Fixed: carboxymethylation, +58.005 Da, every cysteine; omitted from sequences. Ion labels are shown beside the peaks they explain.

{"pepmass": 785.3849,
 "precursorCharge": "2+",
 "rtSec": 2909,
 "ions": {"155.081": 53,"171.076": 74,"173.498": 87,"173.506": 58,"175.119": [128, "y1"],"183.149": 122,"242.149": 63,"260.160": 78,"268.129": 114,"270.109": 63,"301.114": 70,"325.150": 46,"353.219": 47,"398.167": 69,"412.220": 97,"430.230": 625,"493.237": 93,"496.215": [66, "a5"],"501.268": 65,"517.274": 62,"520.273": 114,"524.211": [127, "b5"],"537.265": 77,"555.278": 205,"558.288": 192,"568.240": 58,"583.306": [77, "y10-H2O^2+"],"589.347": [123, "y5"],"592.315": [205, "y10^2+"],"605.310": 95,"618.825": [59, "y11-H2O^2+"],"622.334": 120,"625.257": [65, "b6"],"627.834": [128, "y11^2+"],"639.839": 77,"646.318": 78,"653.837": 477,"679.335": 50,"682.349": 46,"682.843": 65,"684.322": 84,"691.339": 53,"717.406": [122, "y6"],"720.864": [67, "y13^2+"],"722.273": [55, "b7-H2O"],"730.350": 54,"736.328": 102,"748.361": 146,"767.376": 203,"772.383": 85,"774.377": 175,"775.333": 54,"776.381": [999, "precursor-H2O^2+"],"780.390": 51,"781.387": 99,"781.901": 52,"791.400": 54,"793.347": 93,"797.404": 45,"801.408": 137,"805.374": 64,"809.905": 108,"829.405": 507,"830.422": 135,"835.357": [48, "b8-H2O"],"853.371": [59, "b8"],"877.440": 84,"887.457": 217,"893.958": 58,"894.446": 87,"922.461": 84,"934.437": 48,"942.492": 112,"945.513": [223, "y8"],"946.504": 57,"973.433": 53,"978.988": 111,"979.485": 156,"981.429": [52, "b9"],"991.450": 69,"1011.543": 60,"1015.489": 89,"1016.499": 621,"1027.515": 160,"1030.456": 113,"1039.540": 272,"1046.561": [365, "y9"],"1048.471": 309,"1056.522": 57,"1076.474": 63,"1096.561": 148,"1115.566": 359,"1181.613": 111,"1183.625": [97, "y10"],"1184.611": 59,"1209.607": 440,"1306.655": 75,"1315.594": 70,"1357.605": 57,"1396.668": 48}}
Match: EGEAHTDIQGPFLR
How sure: high
Next best: nothing close
Mods: none
Error: -2.0 ppm
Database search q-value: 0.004
Measured neutral mass: 1568.755 Da

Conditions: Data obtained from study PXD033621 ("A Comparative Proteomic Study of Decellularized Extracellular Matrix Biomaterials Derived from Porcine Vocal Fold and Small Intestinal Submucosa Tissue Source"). Origin (species): Sus scrofa. The proteins were cleaved with trypsin. Instrument of acquisition: Orbitrap Fusion.